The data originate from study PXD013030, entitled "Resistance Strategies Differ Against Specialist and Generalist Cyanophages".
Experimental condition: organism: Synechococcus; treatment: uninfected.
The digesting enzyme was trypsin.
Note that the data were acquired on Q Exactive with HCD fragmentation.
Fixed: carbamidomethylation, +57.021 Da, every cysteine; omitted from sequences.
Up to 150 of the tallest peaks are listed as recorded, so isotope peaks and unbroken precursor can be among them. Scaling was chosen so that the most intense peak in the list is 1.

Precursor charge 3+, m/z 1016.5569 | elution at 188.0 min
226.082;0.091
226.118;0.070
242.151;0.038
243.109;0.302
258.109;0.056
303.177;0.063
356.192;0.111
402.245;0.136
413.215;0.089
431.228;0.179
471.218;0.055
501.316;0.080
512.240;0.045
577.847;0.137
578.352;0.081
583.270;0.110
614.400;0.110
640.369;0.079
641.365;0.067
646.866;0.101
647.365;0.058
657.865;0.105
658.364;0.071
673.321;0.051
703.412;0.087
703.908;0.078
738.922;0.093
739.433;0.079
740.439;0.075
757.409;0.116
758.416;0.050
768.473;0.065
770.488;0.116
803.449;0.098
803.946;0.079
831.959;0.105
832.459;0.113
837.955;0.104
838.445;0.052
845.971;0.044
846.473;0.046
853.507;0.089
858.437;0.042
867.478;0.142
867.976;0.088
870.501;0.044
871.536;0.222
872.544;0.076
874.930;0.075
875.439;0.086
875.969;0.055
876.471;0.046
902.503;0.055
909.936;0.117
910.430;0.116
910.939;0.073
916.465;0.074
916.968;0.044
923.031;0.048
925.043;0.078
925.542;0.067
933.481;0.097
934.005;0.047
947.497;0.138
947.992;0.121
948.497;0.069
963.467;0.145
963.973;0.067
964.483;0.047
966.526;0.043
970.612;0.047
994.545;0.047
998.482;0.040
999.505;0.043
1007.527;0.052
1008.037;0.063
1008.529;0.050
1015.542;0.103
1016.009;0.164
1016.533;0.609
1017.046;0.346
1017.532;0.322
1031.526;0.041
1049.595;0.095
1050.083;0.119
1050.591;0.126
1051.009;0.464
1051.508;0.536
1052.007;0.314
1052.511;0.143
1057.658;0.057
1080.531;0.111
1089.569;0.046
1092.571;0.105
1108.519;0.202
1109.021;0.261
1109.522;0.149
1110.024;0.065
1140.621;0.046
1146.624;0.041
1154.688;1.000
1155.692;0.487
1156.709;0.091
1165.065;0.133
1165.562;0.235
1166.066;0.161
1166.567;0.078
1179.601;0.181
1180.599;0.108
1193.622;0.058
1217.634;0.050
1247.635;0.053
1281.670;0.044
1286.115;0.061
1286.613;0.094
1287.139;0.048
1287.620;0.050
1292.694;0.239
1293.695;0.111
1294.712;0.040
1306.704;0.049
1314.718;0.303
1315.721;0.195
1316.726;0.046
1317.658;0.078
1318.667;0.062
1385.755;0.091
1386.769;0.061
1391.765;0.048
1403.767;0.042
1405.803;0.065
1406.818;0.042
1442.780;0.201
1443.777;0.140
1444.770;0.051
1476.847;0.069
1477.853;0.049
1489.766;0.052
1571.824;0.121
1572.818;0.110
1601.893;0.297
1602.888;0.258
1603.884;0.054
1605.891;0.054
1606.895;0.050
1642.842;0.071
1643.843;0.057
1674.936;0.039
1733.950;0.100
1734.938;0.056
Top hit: DKPVSLKPAVDAALAEGACPSVTGVLVVQR
Probability correct: 99%
PTMs: only the fixed ones
Elemental formula: C133H227N37O42S
Calculated mass: 3046.6485 Da
Share of listed intensity explained: 37%
Bond coverage: 17 of 29
Observed mass: 3046.649 Da
Order not fixed by the main ion series: D1-L6, P8-A13, G24-V25, Q29-R30
Fragment ions: y2 303.177 | y3 402.245 | y4 501.316 | y5 614.400 | y7 770.488 | y8 871.536 | y9 970.612 | y10 1057.658 | y11 1154.688 | y11²⁺ 577.847 | y12 1314.718 | y12²⁺ 657.865 | y13 1385.755 | y14 1442.780 | y15 1571.824 | y16 1642.842 | y23²⁺ 1140.621 | b6 640.369 | b7 768.473 | b13²⁺ 646.866 | b14 1405.803 | b14²⁺ 703.412 | b15 1476.847 | b15²⁺ 738.922 | b16 1605.891 | b16²⁺ 803.449 | b17²⁺ 831.959 | b18 1733.950 | b18²⁺ 867.478 | b19²⁺ 947.497 | b25²⁺ 1217.634 | b2-H2O 226.118 | int. DAA 258.109 | y11²⁺+i 578.352 | b13²⁺+i 647.365 | y12²⁺+i 658.364 | b14²⁺+i 703.908 | b16²⁺+i 803.946 | b17²⁺+i 832.459 | b18²⁺+i 867.976 | y8+i 872.544 | b19²⁺+i 947.992 | b19²⁺+2i 948.497 | y11+i 1155.692 | y12+i 1315.721 | y12+2i 1316.726 | y13+i 1386.769 | b14+i 1406.818 | y14+i 1443.777 | y14+2i 1444.770 | b15+i 1477.853 | y15+i 1572.818 | b16+i 1606.895 | y16+i 1643.843